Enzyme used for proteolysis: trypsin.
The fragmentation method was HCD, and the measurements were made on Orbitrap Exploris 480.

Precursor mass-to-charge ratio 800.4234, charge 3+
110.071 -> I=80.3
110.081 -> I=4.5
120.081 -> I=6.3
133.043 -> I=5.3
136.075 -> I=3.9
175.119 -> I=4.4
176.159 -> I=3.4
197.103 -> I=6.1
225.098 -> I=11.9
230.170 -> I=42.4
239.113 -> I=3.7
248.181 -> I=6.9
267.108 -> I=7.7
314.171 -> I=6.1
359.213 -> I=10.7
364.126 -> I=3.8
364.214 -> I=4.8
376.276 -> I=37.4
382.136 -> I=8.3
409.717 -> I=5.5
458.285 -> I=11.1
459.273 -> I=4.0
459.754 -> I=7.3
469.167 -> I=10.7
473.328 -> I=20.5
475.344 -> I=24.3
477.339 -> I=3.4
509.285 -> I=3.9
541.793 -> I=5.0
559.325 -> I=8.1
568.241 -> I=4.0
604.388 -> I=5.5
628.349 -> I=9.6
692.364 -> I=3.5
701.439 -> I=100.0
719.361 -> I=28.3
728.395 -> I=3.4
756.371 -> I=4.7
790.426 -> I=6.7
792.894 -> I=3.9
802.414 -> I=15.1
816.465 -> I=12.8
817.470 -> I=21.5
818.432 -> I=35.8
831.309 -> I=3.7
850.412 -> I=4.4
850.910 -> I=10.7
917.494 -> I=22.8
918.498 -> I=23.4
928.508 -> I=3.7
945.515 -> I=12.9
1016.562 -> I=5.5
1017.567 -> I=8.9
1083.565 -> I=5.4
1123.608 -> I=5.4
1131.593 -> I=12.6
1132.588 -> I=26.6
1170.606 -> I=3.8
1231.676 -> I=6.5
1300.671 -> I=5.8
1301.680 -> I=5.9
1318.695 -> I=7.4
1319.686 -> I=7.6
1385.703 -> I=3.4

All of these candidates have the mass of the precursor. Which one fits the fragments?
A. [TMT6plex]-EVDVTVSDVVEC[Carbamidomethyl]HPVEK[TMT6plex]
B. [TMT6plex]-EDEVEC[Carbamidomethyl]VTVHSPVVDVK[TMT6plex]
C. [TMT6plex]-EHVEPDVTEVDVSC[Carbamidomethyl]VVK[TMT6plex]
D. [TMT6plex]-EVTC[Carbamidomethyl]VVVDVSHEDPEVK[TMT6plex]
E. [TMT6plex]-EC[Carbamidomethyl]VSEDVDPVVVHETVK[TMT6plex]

D, namely [TMT6plex]-EVTC[Carbamidomethyl]VVVDVSHEDPEVK[TMT6plex]. The b and y ions that match come to 5 for A, 3 for B, 3 for C, 16 for D and 3 for E.

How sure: confident
Marked peaks: y4 (701.44), Imm-H (110.07), whole tag (230.17), y1 (376.28), b5 (818.43), b4 (719.36), y2 (475.34), b6 isotope (918.50), b6 (917.49), y6 (945.52), y5 (816.47), b8 (1131.59), internal-SH (225.10), b2 (458.29), b1 (359.21), internal-SHED (469.17), internal-HED (382.14), b3 (559.33), internal-HE (267.11), internal-VVD (314.17), internal-SH-28 (197.10), y3 (604.39), b7 (1016.56), Imm-C(cam) (133.04), y7^2+ (541.79), internal-HED-18 (364.13), internal-HE-28 (239.11), y10^2+ (692.36)